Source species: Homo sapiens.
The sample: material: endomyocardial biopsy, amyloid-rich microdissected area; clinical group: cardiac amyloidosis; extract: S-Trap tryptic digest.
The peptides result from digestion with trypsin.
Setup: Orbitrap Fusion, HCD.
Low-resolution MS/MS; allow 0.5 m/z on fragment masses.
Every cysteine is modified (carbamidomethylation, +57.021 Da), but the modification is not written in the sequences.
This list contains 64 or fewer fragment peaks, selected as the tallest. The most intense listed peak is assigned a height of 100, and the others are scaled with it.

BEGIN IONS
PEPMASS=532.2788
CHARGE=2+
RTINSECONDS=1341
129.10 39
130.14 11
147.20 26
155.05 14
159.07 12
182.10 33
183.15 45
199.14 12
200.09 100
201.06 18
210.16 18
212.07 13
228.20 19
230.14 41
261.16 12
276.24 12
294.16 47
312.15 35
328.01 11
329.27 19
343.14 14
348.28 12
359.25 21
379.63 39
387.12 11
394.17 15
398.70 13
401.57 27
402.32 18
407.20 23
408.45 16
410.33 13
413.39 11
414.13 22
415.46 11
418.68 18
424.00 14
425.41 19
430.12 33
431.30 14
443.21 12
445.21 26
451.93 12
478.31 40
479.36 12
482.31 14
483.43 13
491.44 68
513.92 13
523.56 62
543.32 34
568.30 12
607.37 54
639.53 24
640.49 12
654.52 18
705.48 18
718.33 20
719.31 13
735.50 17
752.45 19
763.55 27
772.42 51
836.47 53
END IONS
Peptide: QVTQEAIM(ox)K (0.99)
Elemental formula: C44H78N12O16S
Cleavages seen: 7 of 8
Organism: Homo sapiens
Observed mass: 1062.543 Da
Order not fixed by the main ion series: Q1-V2
Marked peaks: 129.10 -> y1-H2O, 147.20 -> y1, 200.09 -> a2, 210.16 -> b2-H2O, 228.20 -> b2, 294.16 -> y2, 312.15 -> b3-NH3, 329.27 -> b3, 407.20 -> y3, 478.31 -> y4, 479.36 -> y4 isotope, 523.56 -> precursor-H2O(2+), 568.30 -> b5-H2O, 607.37 -> y5, 718.33 -> y6-NH3, 735.50 -> y6, 752.45 -> b7-H2O, 836.47 -> y7